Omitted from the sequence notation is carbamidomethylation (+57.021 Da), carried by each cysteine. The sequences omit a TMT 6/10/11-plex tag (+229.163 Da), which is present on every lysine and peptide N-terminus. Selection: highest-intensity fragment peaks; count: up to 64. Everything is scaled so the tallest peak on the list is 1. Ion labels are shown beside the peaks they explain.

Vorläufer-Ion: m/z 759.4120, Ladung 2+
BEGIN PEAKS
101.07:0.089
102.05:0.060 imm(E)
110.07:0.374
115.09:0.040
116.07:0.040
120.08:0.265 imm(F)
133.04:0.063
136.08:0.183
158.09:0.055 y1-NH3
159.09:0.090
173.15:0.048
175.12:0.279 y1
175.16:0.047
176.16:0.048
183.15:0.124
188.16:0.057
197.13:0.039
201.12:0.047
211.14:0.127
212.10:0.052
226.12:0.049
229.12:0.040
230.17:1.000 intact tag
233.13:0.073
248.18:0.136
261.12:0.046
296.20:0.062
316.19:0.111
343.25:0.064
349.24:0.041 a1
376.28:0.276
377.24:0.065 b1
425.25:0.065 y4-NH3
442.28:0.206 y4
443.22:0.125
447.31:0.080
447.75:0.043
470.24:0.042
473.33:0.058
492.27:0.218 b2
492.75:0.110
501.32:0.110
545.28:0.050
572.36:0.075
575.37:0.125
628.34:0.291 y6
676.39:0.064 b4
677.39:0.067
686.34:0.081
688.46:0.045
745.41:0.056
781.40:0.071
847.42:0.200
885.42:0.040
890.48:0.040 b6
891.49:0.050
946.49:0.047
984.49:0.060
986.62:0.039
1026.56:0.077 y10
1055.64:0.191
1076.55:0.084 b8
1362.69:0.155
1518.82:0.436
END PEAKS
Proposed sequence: FDIAVDGEPLGR
Est. probability: 99%
Also possible: none
Modifications: only the fixed ones | Calculated mass: 1516.8088 Da | Precursor mass error: +0.4 ppm | Backbone bonds with an ion: 6 of 11 | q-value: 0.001 | Taxon: Homo sapiens | Termini: one end was not made by the enzyme | Order not shown by the fragments: I3-A4, V5-D6, G7-E8, P9-G11

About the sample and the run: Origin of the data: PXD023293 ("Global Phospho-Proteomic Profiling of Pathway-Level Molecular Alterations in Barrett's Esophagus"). Sample: Homo sapiens. Conditions of this sample: material: esophageal biopsy; multiplexed: Barrett's esophagus, paired adjacent normal and non-Barrett's control biopsies. The protein sample was treated with trypsin for digestion. The instrument was Q Exactive HF-X. Fragments with a clear isotope pattern were recalculated as singly charged ions.